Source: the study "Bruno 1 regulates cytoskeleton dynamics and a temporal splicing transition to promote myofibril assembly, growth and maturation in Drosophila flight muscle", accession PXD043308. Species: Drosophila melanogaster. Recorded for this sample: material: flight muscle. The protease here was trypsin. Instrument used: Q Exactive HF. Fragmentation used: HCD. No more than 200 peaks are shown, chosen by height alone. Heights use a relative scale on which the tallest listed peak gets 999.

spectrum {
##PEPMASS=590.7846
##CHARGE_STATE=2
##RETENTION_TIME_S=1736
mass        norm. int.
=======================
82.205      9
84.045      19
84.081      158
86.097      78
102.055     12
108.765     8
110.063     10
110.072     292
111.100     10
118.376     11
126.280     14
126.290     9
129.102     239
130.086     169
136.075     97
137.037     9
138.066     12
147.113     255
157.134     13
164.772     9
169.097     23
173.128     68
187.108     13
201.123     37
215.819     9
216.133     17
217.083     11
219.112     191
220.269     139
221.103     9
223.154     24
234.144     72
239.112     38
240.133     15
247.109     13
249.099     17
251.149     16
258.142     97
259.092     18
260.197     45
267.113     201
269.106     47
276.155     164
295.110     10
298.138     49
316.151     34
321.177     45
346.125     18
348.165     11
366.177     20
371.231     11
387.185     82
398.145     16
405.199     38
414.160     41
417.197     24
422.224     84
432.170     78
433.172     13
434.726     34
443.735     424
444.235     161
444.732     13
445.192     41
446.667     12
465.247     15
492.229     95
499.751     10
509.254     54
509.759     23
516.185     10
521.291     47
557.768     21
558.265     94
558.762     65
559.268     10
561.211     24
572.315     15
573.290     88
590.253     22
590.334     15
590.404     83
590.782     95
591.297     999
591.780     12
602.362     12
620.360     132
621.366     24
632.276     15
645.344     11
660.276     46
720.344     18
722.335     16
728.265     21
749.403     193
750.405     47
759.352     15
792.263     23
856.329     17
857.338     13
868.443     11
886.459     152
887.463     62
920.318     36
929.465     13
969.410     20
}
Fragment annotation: 147.113 y1 +K | 234.144 y2 +S | 321.177 y3 +S | 422.224 y4 +T | 521.291 y5 +V | 620.360 y6 +V | 749.403 y7 +E | 886.459 y8 +H | 443.735 y8²⁺ | 509.254 y9²⁺ +M | 295.110 b2 +YM | 432.170 b3 +H | 561.211 b4 +E | 660.276 b5 +V | 759.352 b6 +V | 129.102 y1-H2O | 130.086 y1-NH3 | 216.133 y2-H2O | 405.199 y4-NH3 | 868.443 y8-H2O | 434.726 y8-H2O²⁺ | 414.160 b3-H2O | 267.113 a2 | 590.782 precursor²⁺ | 173.128 int VT-CO | 201.123 int VT | 269.106 int MH | 348.165 int HEV-H2O | 366.177 int HEV | 398.145 int MHE | 465.247 int HEVV | 84.045 immonium E-H2O | 84.081 immonium K-NH3 | 102.055 immonium E | 110.072 immonium H | 136.075 immonium Y | 433.172 b3 iso1 | 444.235 y8²⁺ iso1 | 509.759 y9²⁺ iso1 | 621.366 y6 iso1 | 750.405 y7 iso1 | 887.463 y8 iso1
Match: YMHEVVTSSK, probability 0.99
Elemental formula: C51H81N13O17S
Calculated monoisotopic mass: 1179.5594 Da
Share of listed intensity explained: 54%
Cleavages seen: 9 of 9
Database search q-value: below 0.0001
Observed mass: 1179.555 Da
Order not shown by the fragments: none